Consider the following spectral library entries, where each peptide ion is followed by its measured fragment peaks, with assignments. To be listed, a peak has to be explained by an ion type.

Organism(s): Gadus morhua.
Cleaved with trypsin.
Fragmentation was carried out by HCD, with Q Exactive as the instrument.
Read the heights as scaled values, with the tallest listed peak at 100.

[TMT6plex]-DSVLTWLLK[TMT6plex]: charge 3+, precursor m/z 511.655
{159.092, 89}(W immonium) {230.170, 35}(whole tag) {345.197, 6}(b1) {376.276, 75}(y1) {432.229, 22}(b2)
{489.360, 100}(y2) {503.303, 15}(a3) {531.298, 50}(b3) {602.444, 32}(y3) {616.387, 5}(a4)
{644.382, 39}(b4) {727.419, 43}(b5-H2O) {745.430, 43}(b5) {788.525, 5}(y4) {903.514, 6}(a6)
{913.499, 4}(b6-H2O) {931.510, 5}(b6)
Conf.: 0.99

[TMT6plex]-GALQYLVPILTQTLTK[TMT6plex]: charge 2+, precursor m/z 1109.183
{183.149, 5}(PI-CO internal) {211.144, 7}(PI internal) {230.170, 36}(whole tag) {287.192, 6}(b1) {330.233, 9}(a2)
{358.228, 27}(b2) {376.275, 30}(y1) {443.318, 6}(a3) {471.313, 26}(b3) {477.323, 25}(y2)
{571.375, 12}(a4) {590.407, 15}(y3) {599.371, 64}(b4) {691.454, 17}(y4) {734.440, 21}(a5)
{762.435, 74}(b5) {819.512, 10}(y5) {847.525, 14}(a6) {875.519, 100}(b6) {920.561, 18}(y6)
{946.592, 9}(a7) {974.586, 79}(b7) {1033.645, 13}(y7) {1225.770, 7}(y9-H2O) {1243.781, 75}(y9)
{1342.848, 13}(y10) {1455.933, 7}(y11)
Conf.: 0.99

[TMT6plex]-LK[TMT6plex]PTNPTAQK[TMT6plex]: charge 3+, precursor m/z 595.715
{230.170, 100}(whole tag) {343.254, 10}(b1) {350.759, 16}(b2^2) {376.276, 33}(y1) {504.334, 17}(y2)
{506.832, 32}(b5^2) {575.372, 32}(y3) {590.038, 15}(p-NH3^3) {700.513, 11}(b2) {773.473, 29}(y5)
{1085.613, 10}(y8)
Conf.: 0.90